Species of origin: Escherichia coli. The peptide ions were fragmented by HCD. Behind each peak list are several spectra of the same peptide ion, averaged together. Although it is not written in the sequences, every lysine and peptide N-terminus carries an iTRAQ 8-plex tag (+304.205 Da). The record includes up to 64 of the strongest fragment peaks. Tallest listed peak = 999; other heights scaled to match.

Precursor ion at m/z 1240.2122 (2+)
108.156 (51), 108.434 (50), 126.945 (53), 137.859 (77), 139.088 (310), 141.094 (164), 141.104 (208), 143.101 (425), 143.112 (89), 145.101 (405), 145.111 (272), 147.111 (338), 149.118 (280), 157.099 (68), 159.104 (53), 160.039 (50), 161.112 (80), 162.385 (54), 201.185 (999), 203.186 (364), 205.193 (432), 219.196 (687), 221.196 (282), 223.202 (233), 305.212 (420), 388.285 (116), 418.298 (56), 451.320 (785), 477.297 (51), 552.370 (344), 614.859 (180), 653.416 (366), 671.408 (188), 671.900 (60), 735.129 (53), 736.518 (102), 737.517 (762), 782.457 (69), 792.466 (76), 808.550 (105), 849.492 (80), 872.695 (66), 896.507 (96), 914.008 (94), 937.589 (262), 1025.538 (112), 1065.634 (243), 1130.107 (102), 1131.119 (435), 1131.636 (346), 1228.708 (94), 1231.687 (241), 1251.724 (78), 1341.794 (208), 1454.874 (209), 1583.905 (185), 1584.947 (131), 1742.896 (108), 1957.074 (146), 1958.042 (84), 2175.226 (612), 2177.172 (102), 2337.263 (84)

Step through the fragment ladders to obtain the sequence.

The uncharged mass of the precursor at m/z 1240.2122 (2+) is 2478.410 Da.

y ions: C-terminus first, starting mass water plus a proton (19.018):
y1 451.320: +432.302 = K(+304.21)
y2 552.370: +101.050 = T
y3 653.416: +101.046 = T
y4 782.457: +129.041 = E
y5 896.507: +114.050 = N
y6 1025.538: +129.031 = E
y8 1251.724: +226.186 = possibly L/I + L/I
Last y ion to MH+: 1227.69 = a gap, not read here

In the b series, reading runs from the N-terminus and begins at a proton (1.007):
b1 737.517: +736.510 = K(+304.21) with the terminal +304.21
b2 808.550: +71.033 = A
b3 937.589: +129.039 = E
b4 1065.634: +128.045 = Q
b5 1228.708: +163.074 = Y
b6 1341.794: +113.086 = L/I
b7 1454.874: +113.080 = L/I
b8 1583.905: +129.031 = E

Peptide: KAEQYLLENETTK | calculated mass: 2478.410 Da. The masses do not tell L from I, so that choice is not read from the ladders.

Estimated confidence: 0.99
Ions assigned:
mz,ion
305.212,intact tag
451.320,y1+
552.370,y2+
653.416,y3+
671.408,b6++
671.900,b6++ M+1
737.517,b1+
782.457,y4+
792.466,b8++
808.550,b2+
849.492,b9++
896.507,y5+
914.008,b10++
937.589,b3+
1025.538,y6+
1065.634,b4+
1228.708,b5+
1231.687,precursor-NH3++
1251.724,y8+
1341.794,b6+
1454.874,b7+
1583.905,b8+
1742.896,y12+